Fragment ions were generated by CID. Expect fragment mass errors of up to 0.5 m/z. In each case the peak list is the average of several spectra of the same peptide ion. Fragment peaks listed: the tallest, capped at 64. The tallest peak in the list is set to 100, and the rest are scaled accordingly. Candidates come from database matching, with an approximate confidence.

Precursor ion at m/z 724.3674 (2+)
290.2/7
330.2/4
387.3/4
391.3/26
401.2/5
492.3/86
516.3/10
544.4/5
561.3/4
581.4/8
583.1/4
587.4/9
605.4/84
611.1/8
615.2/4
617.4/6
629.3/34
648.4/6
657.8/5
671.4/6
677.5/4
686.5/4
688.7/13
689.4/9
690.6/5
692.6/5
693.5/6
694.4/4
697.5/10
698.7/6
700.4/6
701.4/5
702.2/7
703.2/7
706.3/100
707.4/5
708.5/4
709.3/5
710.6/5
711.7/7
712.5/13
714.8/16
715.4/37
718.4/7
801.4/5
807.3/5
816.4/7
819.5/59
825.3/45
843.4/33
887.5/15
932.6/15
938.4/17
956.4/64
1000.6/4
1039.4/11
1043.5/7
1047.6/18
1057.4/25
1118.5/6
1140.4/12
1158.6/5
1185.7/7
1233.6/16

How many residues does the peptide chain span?
The peptide has 13 residues.

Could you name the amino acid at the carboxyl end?
Arginine (R).

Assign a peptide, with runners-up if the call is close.
DVDADITILTTDR, 0.99

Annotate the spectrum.
- 290.2: y2 +DR
- 391.3: y3 +T
- 492.3: y4 +T
- 605.4: y5 +L
- 718.4: y6 +I
- 819.5: y7 +T
- 932.6: y8 +I
- 1047.6: y9 +D
- 1233.6: y11 +DA
- 617.4: y11++
- 330.2: b3 +DVD
- 401.2: b4 +A
- 516.3: b5 +D
- 629.3: b6 +I
- 843.4: b8 +TI
- 956.4: b9 +L
- 1158.6: b11 +TT
- 587.4: y5-H2O
- 700.4: y6-H2O
- 801.4: y7-H2O
- 715.4: parent-H2O++

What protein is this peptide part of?
Probable sulfite reductase [NADPH] flavoprotein component (SPCC584.01c, Q09878), residues 430 to 442.

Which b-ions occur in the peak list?
b3, b4, b5, b6, b8, b9 and b11.

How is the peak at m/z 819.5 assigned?
For m/z 819.5, the assignment is y7: the last 7 residues (TILTTDR), charge 1+.